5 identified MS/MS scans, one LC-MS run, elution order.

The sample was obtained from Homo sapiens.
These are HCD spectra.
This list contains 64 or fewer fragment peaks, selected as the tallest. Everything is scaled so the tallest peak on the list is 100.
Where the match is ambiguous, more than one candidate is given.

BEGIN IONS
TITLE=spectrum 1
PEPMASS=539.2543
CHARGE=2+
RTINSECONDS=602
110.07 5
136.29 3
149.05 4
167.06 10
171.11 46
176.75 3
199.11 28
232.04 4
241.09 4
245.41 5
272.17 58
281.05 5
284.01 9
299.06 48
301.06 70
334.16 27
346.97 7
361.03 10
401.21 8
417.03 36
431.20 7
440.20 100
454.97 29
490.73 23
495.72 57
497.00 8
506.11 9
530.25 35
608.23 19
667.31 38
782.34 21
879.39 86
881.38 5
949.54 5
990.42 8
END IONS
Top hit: PTPDHEEPR
P(correct): 99%
Lower-ranked matches: -
Precursor error: +5.0 ppm | Intensity explained: 59% | Protein match: PILR alpha-associated neural protein (PIANP, Q8IYJ0) | Neutral mass: 1076.494 Da
Annotated peaks:
440.20,y7^2+
879.39,y7
272.17,y2
171.11,a2
667.31,y5
530.25,y4
199.11,b2
334.16,y5^2+
490.73,y8^2+
782.34,y6
608.23,internal-PDHEE
401.21,y3
431.20,y7-H2O^2+
110.07,H immonium

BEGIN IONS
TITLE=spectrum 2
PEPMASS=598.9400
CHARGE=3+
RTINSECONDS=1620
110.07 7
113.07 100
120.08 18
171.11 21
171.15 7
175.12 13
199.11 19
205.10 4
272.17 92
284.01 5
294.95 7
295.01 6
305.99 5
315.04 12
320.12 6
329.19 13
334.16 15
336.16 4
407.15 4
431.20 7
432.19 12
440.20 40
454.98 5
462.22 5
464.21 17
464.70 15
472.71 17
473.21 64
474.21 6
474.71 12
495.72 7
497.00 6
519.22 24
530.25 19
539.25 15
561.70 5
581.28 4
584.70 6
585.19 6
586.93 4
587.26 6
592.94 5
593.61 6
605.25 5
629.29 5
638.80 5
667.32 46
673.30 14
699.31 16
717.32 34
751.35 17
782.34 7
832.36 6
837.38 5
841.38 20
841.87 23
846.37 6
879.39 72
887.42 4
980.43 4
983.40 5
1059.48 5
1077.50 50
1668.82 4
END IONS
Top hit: [Acetyl]-AFGDSPTPTPDHEEPR
P(correct): 90%
Lower-ranked matches: -
Precursor error: +7.0 ppm | Intensity explained: 50% | Protein match: PILR alpha-associated neural protein (PIANP, Q8IYJ0) | Neutral mass: 1793.798 Da
Annotated peaks:
272.17,y2
879.39,y7
1077.50,y9
667.32,y5
440.20,y7^2+
171.11,internal-PT-CO
841.38,y15^2+
530.25,y4
199.11,internal-PT
120.08,F immonium
539.25,y9^2+
334.16,y5^2+
673.30,y12-NH3^2+
175.12,y1
110.07,H immonium
782.34,y6
431.20,y7-H2O^2+
320.12,internal-FGD
832.36,y15-H2O^2+
1059.48,y9-H2O
629.29,y11-H2O^2+
592.94,prec-H2O^3+
980.43,y8
407.15,internal-FGDS
205.10,internal-FG

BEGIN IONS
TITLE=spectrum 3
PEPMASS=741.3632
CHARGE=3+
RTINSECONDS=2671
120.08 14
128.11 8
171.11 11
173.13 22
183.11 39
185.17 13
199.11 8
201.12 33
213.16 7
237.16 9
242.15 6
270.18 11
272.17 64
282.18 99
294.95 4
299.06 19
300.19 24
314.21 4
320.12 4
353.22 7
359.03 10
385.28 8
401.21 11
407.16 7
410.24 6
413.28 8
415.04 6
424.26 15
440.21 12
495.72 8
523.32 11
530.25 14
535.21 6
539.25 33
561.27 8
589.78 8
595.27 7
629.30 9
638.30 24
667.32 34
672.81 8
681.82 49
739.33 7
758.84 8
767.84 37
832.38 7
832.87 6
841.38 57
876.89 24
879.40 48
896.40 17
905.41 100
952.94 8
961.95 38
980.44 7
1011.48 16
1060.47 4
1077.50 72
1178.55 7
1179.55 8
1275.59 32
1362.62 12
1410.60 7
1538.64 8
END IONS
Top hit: VTVLGAFGDSPTPTPDHEEPR
P(correct): 99%
Lower-ranked matches: -
Precursor error: +1.2 ppm | Intensity explained: 90% | Protein match: PILR alpha-associated neural protein (PIANP, Q8IYJ0) | Neutral mass: 2221.068 Da
Annotated peaks:
905.41,y17^2+
282.18,b3-H2O
1077.50,y9
272.17,y2
841.38,y15^2+
681.82,y12^2+
879.40,y7
183.11,b2-H2O
961.95,y18^2+
767.84,y14^2+
667.32,y5
201.12,b2
539.25,y9^2+
1275.59,y11
300.19,b3
638.30,y11^2+
876.89,y16^2+
173.13,a2
896.40,y17-H2O^2+
1011.48,y19^2+
120.08,F immonium
530.25,y4
185.17,internal-VL-CO
440.21,y7^2+
1362.62,y12
171.11,internal-LG
401.21,y3
523.32,b6-H2O
270.18,internal-VLG
629.30,y11-H2O^2+
385.28,a4
952.94,y18-H2O^2+
758.84,y14-H2O^2+
672.81,y12-H2O^2+
413.28,b4
199.11,internal-PT
1179.55,y10 M+1
589.78,y10^2+
1178.55,y10
213.16,internal-VL
832.38,y15-H2O^2+
739.33,y13^2+
407.16,internal-FGDS
980.44,y8
832.87,y15-NH3^2+
242.15,internal-LGA
320.12,internal-FGD
314.21,internal-TVL
1060.47,y9-NH3

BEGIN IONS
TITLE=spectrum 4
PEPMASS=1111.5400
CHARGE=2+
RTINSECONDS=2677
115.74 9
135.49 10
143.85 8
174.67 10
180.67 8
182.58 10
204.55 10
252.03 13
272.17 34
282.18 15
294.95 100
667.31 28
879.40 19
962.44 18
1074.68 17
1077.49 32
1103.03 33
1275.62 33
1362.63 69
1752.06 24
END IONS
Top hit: VTVLGAFGDSPTPTPDHEEPR
P(correct): 90%
Lower-ranked matches: -
Precursor error: +0.1 ppm | Intensity explained: 56% | Protein match: PILR alpha-associated neural protein (PIANP, Q8IYJ0) | Neutral mass: 2221.065 Da
Annotated peaks:
1362.63,y12
272.17,y2
1275.62,y11
1103.03,prec-NH3^2+
1077.49,y9
667.31,y5
879.40,y7
962.44,y8-H2O
282.18,b3-H2O

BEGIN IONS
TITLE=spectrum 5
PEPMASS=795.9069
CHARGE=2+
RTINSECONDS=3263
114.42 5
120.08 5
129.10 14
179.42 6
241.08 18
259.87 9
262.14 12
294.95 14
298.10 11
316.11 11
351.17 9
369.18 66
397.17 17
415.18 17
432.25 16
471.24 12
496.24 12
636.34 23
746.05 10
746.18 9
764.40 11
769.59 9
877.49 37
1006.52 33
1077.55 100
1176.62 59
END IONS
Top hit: EEGVVAELQGFAVDK
P(correct): 99%
Lower-ranked matches: -
Precursor error: +3.5 ppm | Intensity explained: 73% | Protein match: CKLF-like MARVEL transmembrane domain-containing protein 5 (CMTM5, Q96DZ9) | Neutral mass: 1589.799 Da
Annotated peaks:
1077.55,y10
1176.62,y11
877.49,y8
1006.52,y9
636.34,y6
241.08,b2-H2O
397.17,b4-H2O
415.18,b4
432.25,y4
129.10,y1-H2O
262.14,y2
496.24,b5-H2O
298.10,b3-H2O
764.40,y7
316.11,b3
120.08,F immonium